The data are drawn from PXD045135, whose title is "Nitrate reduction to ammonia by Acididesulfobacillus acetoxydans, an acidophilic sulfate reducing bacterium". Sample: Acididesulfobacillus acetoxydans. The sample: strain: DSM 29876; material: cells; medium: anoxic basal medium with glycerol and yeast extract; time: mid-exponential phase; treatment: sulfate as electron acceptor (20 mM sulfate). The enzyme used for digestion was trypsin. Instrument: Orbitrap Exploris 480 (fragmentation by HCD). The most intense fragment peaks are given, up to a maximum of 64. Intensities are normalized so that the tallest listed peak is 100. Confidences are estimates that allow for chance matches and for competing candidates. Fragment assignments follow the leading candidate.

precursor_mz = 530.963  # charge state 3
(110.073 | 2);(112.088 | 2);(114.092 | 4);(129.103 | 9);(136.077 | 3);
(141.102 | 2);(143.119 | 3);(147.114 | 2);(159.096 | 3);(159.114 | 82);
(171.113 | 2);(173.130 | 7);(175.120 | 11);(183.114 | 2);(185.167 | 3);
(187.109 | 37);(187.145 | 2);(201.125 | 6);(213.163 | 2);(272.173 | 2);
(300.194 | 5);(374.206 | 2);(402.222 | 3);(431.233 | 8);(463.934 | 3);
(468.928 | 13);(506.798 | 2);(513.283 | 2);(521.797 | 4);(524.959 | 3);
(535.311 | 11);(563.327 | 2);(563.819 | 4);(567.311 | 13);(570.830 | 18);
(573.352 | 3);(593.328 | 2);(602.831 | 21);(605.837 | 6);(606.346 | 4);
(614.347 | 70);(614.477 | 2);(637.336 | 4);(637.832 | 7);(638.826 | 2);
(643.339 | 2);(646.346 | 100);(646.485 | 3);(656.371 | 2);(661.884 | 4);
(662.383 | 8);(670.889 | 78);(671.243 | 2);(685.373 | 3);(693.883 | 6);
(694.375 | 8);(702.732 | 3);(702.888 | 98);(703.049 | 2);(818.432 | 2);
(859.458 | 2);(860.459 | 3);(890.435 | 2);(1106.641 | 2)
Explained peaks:
ion	m/z
y1 +R	175.120
y4 +LRE	573.352
y9(2+)	567.311
y10(2+) +A	602.831
y11(2+) +S	646.346
y11(3+)	431.233
y12(2+) +I	702.888
y12(3+)	468.928
b2 +SV	187.109
b3 +I	300.194
y5-NH3	685.373
y9-CH4SO(2+)	535.311
y10-CH4SO(2+)	570.830
y11-CH4SO(2+)	614.347
y11-H2O(2+)	637.336
y11-NH3(2+)	637.832
y12-CH4SO(2+)	670.889
y12-H2O(2+)	693.883
y12-NH3(2+)	694.375
a2	159.114
parent-H2O(3+)	524.959
internal IS-CO	173.130
internal IS-H2O	183.114
internal VI-CO	185.167
internal IS	201.125
internal VI	213.163
imm. R-NH3	112.088
Plausible peptides:
1) SVISAGM[Oxidation]VKELRER (probable, 90%)
Bonds covered: 6 of 13
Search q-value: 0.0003
Protein's organism: Acididesulfobacillus acetoxydans
Measured neutral mass: 1589.867 Da
Order not shown by the fragments: S1-V2, G6-E10, L11-E13